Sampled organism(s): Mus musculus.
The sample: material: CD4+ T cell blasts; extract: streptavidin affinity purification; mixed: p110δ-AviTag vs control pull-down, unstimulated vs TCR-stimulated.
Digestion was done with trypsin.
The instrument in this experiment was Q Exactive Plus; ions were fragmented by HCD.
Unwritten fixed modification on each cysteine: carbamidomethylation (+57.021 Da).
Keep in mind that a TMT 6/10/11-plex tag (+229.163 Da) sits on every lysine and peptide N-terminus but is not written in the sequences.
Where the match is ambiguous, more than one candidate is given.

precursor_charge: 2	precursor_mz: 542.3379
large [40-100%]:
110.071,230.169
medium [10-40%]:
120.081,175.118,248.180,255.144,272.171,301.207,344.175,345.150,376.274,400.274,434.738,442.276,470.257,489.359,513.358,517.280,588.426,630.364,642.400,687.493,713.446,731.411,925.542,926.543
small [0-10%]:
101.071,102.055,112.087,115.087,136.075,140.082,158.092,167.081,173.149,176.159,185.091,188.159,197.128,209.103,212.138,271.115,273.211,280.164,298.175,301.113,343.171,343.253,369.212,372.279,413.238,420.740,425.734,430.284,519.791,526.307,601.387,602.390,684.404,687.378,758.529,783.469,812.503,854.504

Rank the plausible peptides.
AVLEAVPR
How sure: confident, 99%

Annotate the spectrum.
- 230.169: intact tag
- 642.400: b4
- 255.144: y2-17
- 175.118: y1
- 442.276: y4
- 400.274: b2
- 272.171: y2
- 301.207: b1
- 513.358: b3
- 812.503: b6
- 158.092: y1-17
- 273.211: a1
- 112.087: immonium R-17
- 684.404: y6
- 372.279: a2
- 783.469: y7
- 102.055: immonium E
- 413.238: internal VLEA